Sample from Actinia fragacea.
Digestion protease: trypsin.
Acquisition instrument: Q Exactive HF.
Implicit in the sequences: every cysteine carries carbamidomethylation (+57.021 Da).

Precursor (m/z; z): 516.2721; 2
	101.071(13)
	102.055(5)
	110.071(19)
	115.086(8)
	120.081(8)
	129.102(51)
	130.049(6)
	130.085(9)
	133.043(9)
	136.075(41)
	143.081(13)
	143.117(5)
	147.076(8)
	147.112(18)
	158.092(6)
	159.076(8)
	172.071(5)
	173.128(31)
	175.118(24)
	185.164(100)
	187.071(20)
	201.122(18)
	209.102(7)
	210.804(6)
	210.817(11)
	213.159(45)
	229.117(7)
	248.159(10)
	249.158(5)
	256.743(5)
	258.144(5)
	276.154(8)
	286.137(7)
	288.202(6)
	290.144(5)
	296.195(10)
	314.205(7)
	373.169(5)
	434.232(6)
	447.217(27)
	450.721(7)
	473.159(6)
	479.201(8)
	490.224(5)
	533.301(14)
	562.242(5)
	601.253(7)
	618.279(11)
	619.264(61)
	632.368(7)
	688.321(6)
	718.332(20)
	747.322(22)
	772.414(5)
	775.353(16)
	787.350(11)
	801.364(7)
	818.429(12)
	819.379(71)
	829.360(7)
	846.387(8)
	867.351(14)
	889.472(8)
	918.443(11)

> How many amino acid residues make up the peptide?
Peptide length = 10 residues.

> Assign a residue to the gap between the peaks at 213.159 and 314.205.
The gap comes to 101.046. The residue that fits is threonine (T), residue mass 101.048.

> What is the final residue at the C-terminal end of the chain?
K (lysine).

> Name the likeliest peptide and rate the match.
IVTVGDGNEK (confidence 99%)

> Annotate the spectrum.
102.055 is imm. E | 129.102 is y1-H2O | 130.085 is y1-NH3 | 147.112 is y1 | 172.071 is int GN | 173.128 is int VT-CO | 185.164 is a2 | 201.122 is int VT | 213.159 is b2 | 258.144 is y2-H2O | 276.154 is y2 | 296.195 is b3-H2O | 314.205 is b3 | 373.169 is y3-NH3 | 447.217 is y4 | 450.721 is y9-H2O++ | 562.242 is y5 | 601.253 is y6-H2O | 619.264 is y6 | 718.332 is y7 | 801.364 is y8-H2O | 819.379 is y8 | 918.443 is y9

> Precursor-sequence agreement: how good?
Error in ppm: +0.2 (calculated m/z 516.2720).

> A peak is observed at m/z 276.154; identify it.
m/z 276.154 is identified as y2, representing the last 2 residues (EK), charge 1+.

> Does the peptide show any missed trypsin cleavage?
There are none.